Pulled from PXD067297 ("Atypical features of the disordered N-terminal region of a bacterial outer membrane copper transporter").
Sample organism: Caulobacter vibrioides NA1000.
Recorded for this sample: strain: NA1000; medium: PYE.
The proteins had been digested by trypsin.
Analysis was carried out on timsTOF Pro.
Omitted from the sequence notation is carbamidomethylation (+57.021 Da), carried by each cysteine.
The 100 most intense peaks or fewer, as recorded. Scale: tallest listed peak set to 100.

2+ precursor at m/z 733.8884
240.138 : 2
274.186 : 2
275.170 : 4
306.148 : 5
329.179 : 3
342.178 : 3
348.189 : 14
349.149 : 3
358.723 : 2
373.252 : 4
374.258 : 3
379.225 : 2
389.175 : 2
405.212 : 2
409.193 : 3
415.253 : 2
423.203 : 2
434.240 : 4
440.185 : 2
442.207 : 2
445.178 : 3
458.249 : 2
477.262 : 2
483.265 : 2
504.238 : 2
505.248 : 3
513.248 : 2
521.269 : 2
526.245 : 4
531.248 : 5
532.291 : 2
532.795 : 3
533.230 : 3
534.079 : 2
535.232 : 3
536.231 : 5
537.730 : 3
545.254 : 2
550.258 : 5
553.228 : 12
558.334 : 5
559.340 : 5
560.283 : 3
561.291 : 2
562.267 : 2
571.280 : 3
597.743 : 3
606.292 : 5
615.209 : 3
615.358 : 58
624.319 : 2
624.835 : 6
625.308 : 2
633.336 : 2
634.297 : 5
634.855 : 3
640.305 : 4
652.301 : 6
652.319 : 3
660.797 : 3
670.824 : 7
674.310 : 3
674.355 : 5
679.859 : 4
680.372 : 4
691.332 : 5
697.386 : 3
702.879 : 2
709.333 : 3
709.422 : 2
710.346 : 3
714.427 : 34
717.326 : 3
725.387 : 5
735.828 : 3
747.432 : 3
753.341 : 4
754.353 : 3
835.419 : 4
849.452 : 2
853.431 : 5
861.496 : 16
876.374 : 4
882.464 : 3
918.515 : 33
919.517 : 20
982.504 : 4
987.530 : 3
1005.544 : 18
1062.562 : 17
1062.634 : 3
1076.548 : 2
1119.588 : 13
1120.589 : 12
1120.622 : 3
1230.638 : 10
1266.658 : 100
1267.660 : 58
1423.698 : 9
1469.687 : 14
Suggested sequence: TVFGGSGFVGGQVVR
Confidence: 99%
Mods: none | Theoretical neutral mass: 1465.7678 Da | Bond coverage: 11 of 14 | Protein match: NADH-ubiquinone oxidoreductase subunit (CCNA_03718, A0A0H3CCA7) | Protein positions: 6-20 | Organism: Caulobacter vibrioides | Observed mass: 1465.762 Da
Ions assigned:
1266.658 y13
615.358 y6
1267.660 y13+i
714.427 y7
918.515 y9
919.517 y9+i
1005.544 y10
1062.562 y11
861.496 y8
348.189 b3
1119.588 y12
1120.589 y12+i
624.835 y13-18^2
725.387 p-17^2
531.248 b6-18
558.334 y5
606.292 b7
674.355 y14-18^2
373.252 y3
753.341 b8
349.149 int(FGGS)
342.178 int(VGGQ)
987.530 y10-18
697.386 y7-17
274.186 y2
405.212 b4
625.308 y13-17^2